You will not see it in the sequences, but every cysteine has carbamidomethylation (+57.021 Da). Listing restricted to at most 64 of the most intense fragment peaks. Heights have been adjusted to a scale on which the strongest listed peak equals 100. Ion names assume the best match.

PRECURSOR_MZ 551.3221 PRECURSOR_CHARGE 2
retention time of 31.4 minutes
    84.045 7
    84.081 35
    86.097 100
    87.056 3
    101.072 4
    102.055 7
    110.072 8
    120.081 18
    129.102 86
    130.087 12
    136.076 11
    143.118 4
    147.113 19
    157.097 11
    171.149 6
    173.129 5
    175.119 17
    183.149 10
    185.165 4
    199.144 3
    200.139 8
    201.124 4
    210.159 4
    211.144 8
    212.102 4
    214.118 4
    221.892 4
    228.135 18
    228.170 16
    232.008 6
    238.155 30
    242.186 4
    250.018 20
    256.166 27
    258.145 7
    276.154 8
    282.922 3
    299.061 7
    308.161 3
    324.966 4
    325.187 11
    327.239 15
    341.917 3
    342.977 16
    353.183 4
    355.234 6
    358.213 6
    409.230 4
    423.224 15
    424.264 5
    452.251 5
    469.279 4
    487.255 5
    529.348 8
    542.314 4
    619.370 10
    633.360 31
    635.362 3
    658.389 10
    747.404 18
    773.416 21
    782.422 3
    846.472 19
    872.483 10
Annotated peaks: 86.097: immonium L/I, 129.102: a1, 84.081: immonium K-NH3, 633.360: y5, 238.155: b2-H2O, 256.166: b2, 846.472: y7, 147.113: y1, 120.081: immonium F, 747.404: y6, 228.170: a2, 423.224: y3, 327.239: a3, 130.087: y1-NH3, 157.097: b1, 325.187: int NPL, 183.149: int PL-CO, 211.144: int PL, 276.154: y2, 84.045: immonium E-H2O, 258.145: y2-H2O, 102.055: immonium E, 171.149: int VV-CO, 355.234: b3, 358.213: int PLF, 452.251: b4-NH3, 487.255: int PLFE, 212.102: int NP, 214.118: int VN, 542.314: p-H2O++, 469.279: b4, 199.144: int VV, 87.056: immonium N
Peptide: (+27.99)-KVVNPLFEK
Chance of being right: 70%
Lower-ranked matches: K(+27.99)VVNPLFEK (prob. 15%)
The peaks do not settle the modification site.
Protein match: Large ribosomal subunit protein eL8 (Rpl7a, P12970); Location: 26-34; Neutral mass: 1100.630 Da

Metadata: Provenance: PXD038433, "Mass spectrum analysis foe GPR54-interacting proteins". The biological material was derived from Mus musculus. Sample conditions: strain: RAW264.7; material: macrophage cell line whole-cell lysate; time: 20 minutes; extract: anti-Gpr54 immunoprecipitation, on-bead tryptic digest. Protease used: trypsin. These are HCD spectra acquired on Q Exactive.